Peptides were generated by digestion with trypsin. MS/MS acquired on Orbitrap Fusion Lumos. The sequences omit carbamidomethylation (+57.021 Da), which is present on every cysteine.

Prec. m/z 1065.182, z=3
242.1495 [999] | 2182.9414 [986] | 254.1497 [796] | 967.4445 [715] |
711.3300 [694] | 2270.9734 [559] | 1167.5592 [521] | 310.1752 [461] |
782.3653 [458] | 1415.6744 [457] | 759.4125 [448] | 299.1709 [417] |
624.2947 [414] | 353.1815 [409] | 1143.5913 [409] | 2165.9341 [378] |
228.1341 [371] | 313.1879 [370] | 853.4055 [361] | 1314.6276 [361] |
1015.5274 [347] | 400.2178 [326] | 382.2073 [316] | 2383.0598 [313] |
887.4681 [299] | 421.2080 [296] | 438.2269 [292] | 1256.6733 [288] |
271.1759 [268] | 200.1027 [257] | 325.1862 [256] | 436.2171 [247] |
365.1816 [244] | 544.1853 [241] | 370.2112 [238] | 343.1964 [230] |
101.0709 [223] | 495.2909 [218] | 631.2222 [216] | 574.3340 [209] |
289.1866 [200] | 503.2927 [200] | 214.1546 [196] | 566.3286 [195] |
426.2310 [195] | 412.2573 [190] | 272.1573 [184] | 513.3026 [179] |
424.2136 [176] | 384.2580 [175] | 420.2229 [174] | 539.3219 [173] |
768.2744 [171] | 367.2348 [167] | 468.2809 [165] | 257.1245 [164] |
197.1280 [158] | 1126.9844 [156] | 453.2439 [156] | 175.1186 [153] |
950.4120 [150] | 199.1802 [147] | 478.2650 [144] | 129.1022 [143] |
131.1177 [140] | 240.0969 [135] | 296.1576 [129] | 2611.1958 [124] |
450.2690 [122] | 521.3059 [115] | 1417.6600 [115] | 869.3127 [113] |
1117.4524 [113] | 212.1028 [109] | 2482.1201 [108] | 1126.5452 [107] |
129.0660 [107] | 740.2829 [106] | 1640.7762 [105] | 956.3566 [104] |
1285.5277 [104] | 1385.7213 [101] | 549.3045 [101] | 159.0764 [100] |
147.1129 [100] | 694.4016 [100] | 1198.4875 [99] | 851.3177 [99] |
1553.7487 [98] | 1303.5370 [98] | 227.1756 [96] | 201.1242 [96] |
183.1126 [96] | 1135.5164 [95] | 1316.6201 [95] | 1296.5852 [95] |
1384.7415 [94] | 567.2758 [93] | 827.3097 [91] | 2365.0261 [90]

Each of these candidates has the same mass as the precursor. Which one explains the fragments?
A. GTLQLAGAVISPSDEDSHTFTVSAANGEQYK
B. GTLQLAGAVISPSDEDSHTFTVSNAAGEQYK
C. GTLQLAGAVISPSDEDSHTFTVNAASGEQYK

It is C, GTLQLAGAVISPSDEDSHTFTVNAASGEQYK. b and y ions with a match: 17 for A, 17 for B and 19 for C.

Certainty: 99%
What each peak is:
147.1129 y1
310.1752 y2
438.2269 y3
567.2758 y4
624.2947 y5
711.3300 y6
782.3653 y7
853.4055 y8
967.4445 y9
1167.5592 y11
1314.6276 y12
1415.6744 y13
2182.9414 y20
2383.0598 y22
2482.1201 y23
159.0764 b2
272.1573 b3
400.2178 b4
513.3026 b5
129.1022 y1-H2O
420.2229 y3-H2O
421.2080 y3-NH3
950.4120 y9-NH3
2165.9341 y20-NH3
1126.9844 y21-NH3++
2365.0261 y22-H2O
1296.5852 y25-H2O++
254.1497 b3-H2O
382.2073 b4-H2O
495.2909 b5-H2O
566.3286 b6-H2O
129.0660 internal AG
183.1126 internal IS-H2O
200.1027 internal AGA
201.1242 internal IS
214.1546 internal LQ-CO
228.1341 internal GAV
242.1495 internal LQ
257.1245 internal NAA
299.1709 internal AGAV
313.1879 internal QLA
325.1862 internal TLQ-H2O
343.1964 internal TLQ
544.1853 internal PSDED
631.2222 internal PSDEDS
101.0709 Imm-Q